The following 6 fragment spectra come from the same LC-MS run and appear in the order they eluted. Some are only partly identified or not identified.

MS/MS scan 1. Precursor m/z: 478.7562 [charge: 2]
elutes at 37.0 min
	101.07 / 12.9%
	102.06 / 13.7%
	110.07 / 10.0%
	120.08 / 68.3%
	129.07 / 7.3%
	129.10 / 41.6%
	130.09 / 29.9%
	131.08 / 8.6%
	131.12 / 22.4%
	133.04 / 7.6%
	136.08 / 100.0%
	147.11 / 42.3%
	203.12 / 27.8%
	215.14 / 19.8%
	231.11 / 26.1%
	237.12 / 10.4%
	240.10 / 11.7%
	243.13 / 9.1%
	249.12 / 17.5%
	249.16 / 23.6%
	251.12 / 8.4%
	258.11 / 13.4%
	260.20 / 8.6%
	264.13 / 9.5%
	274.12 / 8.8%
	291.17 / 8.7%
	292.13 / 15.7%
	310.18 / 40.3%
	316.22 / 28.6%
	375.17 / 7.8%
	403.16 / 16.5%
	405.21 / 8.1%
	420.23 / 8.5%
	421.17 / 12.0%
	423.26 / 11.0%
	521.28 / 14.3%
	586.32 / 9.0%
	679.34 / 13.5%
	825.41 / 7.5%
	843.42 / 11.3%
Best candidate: IQ[Deamidated]QYIYK
Assignment confidence: probable, 90%
Other contenders: n/a
Precursor mass error: -3.8 ppm
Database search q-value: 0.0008
Neutral mass: 955.498 Da
Peaks accounted for: imm(Q) at 101.07 | y(1)-H2O at 129.10 | y(1)-NH3 at 130.09 | imm(Y) at 136.08 | y(1) at 147.11 | a(2) at 215.14 | b(2) at 243.13 | y(2) at 310.18 | int(QYI) at 405.21 | int(Q[Deamidated]QY) at 421.17 | y(3) at 423.26 | y(4) at 586.32 | y(6) at 843.42

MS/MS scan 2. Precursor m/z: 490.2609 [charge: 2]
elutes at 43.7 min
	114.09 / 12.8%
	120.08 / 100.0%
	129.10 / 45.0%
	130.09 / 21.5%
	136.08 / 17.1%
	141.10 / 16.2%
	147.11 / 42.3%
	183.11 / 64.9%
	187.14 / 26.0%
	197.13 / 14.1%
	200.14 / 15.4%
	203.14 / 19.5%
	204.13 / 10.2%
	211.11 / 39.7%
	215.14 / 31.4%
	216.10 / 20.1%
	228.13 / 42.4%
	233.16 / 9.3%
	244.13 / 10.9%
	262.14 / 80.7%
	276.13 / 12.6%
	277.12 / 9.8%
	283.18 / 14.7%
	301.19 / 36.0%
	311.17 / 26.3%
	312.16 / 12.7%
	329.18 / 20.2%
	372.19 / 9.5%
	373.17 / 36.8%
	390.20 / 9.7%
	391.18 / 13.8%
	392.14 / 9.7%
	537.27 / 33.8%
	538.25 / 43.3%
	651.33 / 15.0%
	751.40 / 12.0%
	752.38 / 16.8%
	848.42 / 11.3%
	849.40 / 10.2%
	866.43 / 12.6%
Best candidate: LNTLFQ[Deamidated]DK
Assignment confidence: likely, 80%
Other contenders: n/a
Neutral mass: 978.507 Da
Peaks accounted for: imm(F) at 120.08 | y(1)-H2O at 129.10 | y(1)-NH3 at 130.09 | y(1) at 147.11 | int(TL-CO) at 187.14 | int(TL-H2O) at 197.13 | a(2) at 200.14 | b(2)-NH3 at 211.11 | int(TL) at 215.14 | int(NT) at 216.10 | b(2) at 228.13 | y(2)-H2O at 244.13 | y(2) at 262.14 | int(FQ[Deamidated]) at 277.12 | a(3) at 301.19 | b(3)-H2O at 311.17 | b(3)-NH3 at 312.16 | b(3) at 329.18 | y(3)-H2O at 373.17 | y(3) at 391.18 | int(FQ[Deamidated]D) at 392.14 | y(4) at 538.25 | y(5) at 651.33 | y(6) at 752.38 | y(7)-H2O at 848.42 | y(7)-NH3 at 849.40 | y(7) at 866.43

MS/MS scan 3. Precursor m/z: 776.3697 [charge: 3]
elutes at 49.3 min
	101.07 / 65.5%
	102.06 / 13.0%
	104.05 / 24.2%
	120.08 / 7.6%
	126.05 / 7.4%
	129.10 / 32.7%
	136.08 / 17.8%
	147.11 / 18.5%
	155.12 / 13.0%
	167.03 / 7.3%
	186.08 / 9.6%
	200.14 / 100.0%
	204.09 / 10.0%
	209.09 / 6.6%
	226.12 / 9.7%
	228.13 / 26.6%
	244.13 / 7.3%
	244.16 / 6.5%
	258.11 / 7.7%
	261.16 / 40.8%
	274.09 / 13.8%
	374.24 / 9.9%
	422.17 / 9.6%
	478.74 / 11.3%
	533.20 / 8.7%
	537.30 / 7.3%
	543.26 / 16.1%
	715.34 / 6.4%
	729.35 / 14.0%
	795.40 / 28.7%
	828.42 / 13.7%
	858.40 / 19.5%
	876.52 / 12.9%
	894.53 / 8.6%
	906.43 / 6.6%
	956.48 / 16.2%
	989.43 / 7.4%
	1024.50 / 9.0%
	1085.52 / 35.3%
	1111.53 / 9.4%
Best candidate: [Carbamidomethyl]-AVSDRELQEMSTQGSNYINK
Assignment confidence: likely, 70%
Other contenders: n/a
Neutral mass: 2326.087 Da
Peaks accounted for: a(1) at 101.07 | imm(E) at 102.06 | imm(M) at 104.05 | y(1)-H2O at 129.10 | imm(Y) at 136.08 | y(1) at 147.11 | a(2) at 200.14 | b(2) at 228.13 | y(2)-NH3 at 244.13 | int(QE) at 258.11 | y(2) at 261.16 | y(3) at 374.24 | int(GSNY) at 422.17 | b(8)^2+ at 478.74 | y(4) at 537.30 | b(9)^2+ at 543.26 | b(6) at 715.34 | y(7) at 795.40 | b(7) at 828.42 | y(8)-NH3 at 906.43 | b(8) at 956.48 | y(9) at 1024.50 | b(9) at 1085.52 | y(10) at 1111.53

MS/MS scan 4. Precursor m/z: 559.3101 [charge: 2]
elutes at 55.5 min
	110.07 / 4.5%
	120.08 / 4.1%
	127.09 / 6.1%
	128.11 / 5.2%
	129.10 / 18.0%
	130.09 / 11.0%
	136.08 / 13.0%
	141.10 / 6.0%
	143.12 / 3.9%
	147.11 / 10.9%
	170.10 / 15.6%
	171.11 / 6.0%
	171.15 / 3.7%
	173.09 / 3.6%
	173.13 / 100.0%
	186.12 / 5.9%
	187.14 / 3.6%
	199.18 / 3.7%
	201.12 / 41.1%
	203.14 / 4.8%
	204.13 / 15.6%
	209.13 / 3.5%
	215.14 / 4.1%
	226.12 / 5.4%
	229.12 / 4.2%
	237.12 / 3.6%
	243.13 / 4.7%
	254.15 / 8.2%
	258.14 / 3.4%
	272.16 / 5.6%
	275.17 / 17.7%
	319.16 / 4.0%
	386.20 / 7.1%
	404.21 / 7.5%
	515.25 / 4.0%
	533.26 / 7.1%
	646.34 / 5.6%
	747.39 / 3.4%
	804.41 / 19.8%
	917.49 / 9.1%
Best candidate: unassigned
Neutral mass: 1116.606 Da

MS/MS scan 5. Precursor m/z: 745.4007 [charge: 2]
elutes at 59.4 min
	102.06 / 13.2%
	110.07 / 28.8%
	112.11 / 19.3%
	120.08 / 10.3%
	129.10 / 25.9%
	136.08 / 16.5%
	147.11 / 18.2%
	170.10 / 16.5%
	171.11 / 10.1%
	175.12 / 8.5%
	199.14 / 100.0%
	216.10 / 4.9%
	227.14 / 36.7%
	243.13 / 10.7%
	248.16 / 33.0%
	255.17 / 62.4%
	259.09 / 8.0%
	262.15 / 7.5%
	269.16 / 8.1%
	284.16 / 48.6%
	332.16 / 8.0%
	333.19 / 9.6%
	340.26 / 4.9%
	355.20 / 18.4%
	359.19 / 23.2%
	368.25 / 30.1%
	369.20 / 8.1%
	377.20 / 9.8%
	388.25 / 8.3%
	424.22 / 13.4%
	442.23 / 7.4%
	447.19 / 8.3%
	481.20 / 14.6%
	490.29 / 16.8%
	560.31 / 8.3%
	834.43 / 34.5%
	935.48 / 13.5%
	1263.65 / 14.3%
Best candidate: [Delta:H(2)C(2)]-SLGASLTPYADQLK
Assignment confidence: probable, 85%
Other contenders: n/a
Precursor mass error: +3.0 ppm
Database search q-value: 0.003
Neutral mass: 1488.787 Da
Peaks accounted for: y(1)-H2O at 129.10 | imm(Y) at 136.08 | y(1) at 147.11 | int(LG) at 171.11 | a(2) at 199.14 | int(GAS) at 216.10 | b(2) at 227.14 | b(3) at 284.16 | int(PYA) at 332.16 | b(4) at 355.20 | y(3) at 388.25 | b(5)-H2O at 424.22 | b(5) at 442.23 | int(PYAD) at 447.19 | y(7) at 834.43 | y(8) at 935.48 | y(12) at 1263.65

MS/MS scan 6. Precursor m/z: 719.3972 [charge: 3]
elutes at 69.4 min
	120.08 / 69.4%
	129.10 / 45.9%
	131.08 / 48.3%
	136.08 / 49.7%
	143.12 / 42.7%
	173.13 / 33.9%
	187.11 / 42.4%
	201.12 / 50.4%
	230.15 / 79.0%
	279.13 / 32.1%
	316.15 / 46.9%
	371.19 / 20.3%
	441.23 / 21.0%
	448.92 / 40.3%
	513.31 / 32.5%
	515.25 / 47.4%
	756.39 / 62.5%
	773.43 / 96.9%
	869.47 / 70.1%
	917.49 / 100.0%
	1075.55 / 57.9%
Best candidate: TVQE[Carbamidomethyl]LQLLVSAGSPYPAVAR
Assignment confidence: unlikely, 30%
Other contenders: [Carbamidomethyl]-TVQELQLLVSAGSPYPAVAR - unlikely, 10%
The site of the modification is ambiguous.
Neutral mass: 2155.170 Da
Peaks accounted for, assuming the first: imm(Y) at 136.08 | a(2) at 173.13 | int(VS) at 187.11 | b(2) at 201.12 | y(5) at 513.31 | b(4) at 515.25 | b(6) at 756.39 | y(7) at 773.43 | b(7) at 869.47 | y(9) at 917.49 | y(11) at 1075.55

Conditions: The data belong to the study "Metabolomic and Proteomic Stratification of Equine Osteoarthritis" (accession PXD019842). The sample under study is from Equus caballus. Experimental condition: material: synovial fluid; extract: ProteoMiner depleted. The protease used was trypsin. The peptides were measured on Q Exactive.